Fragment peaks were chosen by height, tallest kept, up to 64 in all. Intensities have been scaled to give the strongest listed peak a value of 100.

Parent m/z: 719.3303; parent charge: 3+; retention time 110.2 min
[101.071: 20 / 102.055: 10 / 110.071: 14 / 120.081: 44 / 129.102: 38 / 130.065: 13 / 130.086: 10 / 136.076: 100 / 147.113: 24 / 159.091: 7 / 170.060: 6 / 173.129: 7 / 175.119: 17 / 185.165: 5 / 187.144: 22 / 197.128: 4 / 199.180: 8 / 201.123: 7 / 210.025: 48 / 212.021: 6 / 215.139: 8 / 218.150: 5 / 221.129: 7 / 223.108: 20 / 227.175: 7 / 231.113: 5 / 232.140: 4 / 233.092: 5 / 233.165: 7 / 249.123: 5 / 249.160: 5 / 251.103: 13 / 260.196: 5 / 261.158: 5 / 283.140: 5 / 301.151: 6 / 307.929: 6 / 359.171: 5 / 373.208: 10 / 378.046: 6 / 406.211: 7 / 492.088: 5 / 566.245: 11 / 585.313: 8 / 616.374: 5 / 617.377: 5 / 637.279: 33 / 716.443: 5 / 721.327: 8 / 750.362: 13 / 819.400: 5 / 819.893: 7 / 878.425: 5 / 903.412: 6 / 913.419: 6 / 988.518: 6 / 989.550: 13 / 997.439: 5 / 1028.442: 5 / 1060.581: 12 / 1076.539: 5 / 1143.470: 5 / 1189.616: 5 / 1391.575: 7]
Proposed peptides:
1) YSTN(deam)GKITFDDYIAC(cam)C(cam)VK: 95%
Modifications: deamidation on N4, carbamidomethylation on C15 and carbamidomethylation on C16
Error: +4.1 ppm
Share of listed intensity explained: 54%
From protein: Sorcin (SRI, P30626)
Protein's organism: Homo sapiens
Residues whose order the peaks leave open: Y1-S2, T3-I7, T8-F9, C16-V17
Annotation:
immonium F 120.08
y1-H2O+ 129.10
y1-NH3+ 130.09
immonium Y 136.08
y1+ 147.11
internal IT-CO 187.14
internal IT-H2O 197.13
internal IT 215.14
internal TF-CO 221.13
a2+ 223.11
internal TF-H2O 231.11
b2-H2O+ 233.09
internal TF 249.12
b2+ 251.10
internal N(deam)GK 301.15
y3+ 406.21
y4+ 566.25
y5+ 637.28
y6+ 750.36
y7+ 913.42
y8+ 1028.44
y9+ 1143.47
y11+ 1391.58

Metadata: Organism: Homo sapiens. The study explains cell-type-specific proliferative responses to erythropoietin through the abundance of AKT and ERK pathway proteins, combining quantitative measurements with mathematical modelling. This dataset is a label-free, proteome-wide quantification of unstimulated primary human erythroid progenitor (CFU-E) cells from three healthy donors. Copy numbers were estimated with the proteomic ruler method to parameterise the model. Conditions of this sample: strain: primary erythroid progenitor (CFU-E) cells; material: whole cell lysate; clinical group: healthy donor; treatment: unstimulated, growth factor deprived; method: label-free LC-MS/MS, Q Exactive. The proteins were cleaved with trypsin. The fragments were produced by HCD.